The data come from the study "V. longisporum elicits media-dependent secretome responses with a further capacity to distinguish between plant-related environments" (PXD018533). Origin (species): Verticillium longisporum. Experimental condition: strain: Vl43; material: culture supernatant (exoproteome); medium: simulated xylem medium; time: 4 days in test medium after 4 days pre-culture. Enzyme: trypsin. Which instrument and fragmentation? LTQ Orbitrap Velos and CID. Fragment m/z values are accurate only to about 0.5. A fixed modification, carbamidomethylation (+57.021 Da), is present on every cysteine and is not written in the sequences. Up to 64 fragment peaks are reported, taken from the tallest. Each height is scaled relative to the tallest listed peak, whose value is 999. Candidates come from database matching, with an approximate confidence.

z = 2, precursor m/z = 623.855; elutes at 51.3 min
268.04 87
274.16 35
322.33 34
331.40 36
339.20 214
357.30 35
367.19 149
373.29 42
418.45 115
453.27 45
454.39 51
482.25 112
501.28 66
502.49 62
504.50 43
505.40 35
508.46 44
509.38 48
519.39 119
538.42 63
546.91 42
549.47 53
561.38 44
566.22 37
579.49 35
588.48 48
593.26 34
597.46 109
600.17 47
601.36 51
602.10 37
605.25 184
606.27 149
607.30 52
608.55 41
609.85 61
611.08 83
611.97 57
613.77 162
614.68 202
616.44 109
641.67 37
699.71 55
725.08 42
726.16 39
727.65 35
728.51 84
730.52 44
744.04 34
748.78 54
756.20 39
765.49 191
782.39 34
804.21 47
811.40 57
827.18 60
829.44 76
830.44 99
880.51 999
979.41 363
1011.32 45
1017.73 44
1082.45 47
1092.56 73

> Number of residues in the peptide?
Length: 12 residues.

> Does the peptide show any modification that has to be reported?
No, none.

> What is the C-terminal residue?
That is lysine (K).

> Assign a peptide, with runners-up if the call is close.
GPLVDFVTTVAK
P(correct): 99%

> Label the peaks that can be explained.
880.51: y8, 979.41: y9, 339.20: a4, 614.68: precursor-H2O++, 765.49: y7, 367.19: b4, 519.39: y5, 418.45: y4, 482.25: b5, 268.04: b3, 728.51: b7, 829.44: b8, 1092.56: y10, 501.28: y5-H2O, 811.40: b8-H2O, 454.39: a5

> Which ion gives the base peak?
m/z 880.51 is due to y8, that is, the last 8 residues (DFVTTVAK), charge 1+.

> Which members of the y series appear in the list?
y4, y5, y7, y8, y9 and y10.

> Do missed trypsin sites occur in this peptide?
Count: 0.